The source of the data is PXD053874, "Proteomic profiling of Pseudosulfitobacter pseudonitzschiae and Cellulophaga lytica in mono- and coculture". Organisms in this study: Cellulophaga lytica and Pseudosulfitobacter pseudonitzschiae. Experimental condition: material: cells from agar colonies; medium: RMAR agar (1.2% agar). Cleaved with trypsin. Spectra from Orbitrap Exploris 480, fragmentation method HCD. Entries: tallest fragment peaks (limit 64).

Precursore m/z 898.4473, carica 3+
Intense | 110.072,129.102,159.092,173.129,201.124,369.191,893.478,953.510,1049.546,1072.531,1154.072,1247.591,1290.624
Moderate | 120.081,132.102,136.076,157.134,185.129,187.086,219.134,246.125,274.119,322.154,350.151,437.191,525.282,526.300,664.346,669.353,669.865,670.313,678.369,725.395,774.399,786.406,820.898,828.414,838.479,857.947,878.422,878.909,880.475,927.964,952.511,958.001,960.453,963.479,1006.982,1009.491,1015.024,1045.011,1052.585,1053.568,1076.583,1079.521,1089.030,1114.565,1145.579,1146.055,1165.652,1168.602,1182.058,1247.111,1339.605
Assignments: y1 +L at 132.102, y2 +S at 219.134, y5 +HVA at 526.300, y7 +AQ at 725.395, y8 +L at 838.479, y9 +D at 953.510, y10 +V at 1052.585, y11 +L at 1165.652, y17++ at 893.478, y18++ +E at 958.001, y19++ +N at 1015.024, y20++ +D at 1072.531, y21++ +Y at 1154.072, y22++ +W at 1247.111, y23++ +S at 1290.624, b2 +IS at 201.124, b3-H2O at 369.191, a2 at 173.129, internal-LA-CO at 157.134, internal-LA at 185.129, internal-SW-CO at 246.125, internal-SW at 274.119, internal-WY-CO at 322.154, internal-WY at 350.151, imm(H) at 110.072, imm(Y) at 136.076, imm(W) at 159.092
Possible peptides: {"ISWYDNEAGYSNKLVDLAQHVASL": "near certain, 99%"}
Mods: none
Intensity explained: 58%
Bond coverage: 15 of 23
Source protein: Glyceraldehyde-3-phosphate dehydrogenase (Celly_2598, F0R9S0)
Measured neutral mass: 2692.320 Da
Termini: one end was not made by the enzyme
Stretches of unproven order: A8-K13, A18-Q19, H20-A22